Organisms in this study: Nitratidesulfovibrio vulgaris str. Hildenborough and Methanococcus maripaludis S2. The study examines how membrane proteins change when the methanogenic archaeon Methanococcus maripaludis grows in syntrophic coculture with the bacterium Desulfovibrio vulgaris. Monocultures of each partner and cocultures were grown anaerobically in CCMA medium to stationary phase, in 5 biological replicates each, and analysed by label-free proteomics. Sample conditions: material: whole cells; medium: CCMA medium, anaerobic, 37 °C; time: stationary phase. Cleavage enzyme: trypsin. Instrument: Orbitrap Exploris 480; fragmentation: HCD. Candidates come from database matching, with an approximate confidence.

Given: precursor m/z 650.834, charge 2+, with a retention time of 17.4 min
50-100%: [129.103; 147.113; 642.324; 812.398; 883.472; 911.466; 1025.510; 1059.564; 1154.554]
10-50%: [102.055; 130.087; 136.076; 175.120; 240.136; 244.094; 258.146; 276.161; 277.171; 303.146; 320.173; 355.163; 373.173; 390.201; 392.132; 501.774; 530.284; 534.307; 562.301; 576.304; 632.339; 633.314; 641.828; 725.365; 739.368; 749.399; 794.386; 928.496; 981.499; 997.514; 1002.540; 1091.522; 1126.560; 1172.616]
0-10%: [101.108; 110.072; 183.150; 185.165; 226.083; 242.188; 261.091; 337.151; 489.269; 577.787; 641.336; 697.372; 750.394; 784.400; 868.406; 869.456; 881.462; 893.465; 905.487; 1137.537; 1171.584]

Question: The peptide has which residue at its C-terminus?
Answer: That is lysine (K).

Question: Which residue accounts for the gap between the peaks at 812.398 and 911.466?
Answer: With a residue mass of 99.068, valine (V) matches the gap of 99.068.

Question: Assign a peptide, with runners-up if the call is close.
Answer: YRLEYSVNEK (almost certain, 99%)

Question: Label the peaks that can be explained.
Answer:
- imm K, 101.11
- imm E, 102.06
- y1-H2O+, 129.10
- y1-NH3+, 130.09
- imm Y, 136.08
- y1+, 147.11
- internal NE-H2O, 226.08
- internal NE, 244.09
- y2-H2O+, 258.15
- b2-NH3+, 303.15
- b2+, 320.17
- y3-NH3+, 373.17
- y3+, 390.20
- y4+, 489.27
- a4+, 534.31
- b4+, 562.30
- y5+, 576.30
- precursor-H2O++, 641.83
- precursor-NH3++, 642.32
- a5+, 697.37
- b5+, 725.37
- y6+, 739.37
- a6+, 784.40
- b6-H2O+, 794.39
- b6+, 812.40
- y7+, 868.41
- a7+, 883.47
- b7+, 911.47
- y8+, 981.50
- a8+, 997.51
- b8+, 1025.51
- a9+, 1126.56
- b9-NH3+, 1137.54
- b9+, 1154.55

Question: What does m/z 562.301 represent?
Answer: The ion at m/z 562.301 is b4+, corresponding to the first 4 residues (YRLE), charge 1+.

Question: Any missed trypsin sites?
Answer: After R2; 1 in total.

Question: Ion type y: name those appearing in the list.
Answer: y1, y3, y4, y5, y6, y7 and y8.

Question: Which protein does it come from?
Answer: Indolepyruvate oxidoreductase subunit IorA (DVU_1951, Q72AP1, Nitratidesulfovibrio vulgaris), residues 58 to 67.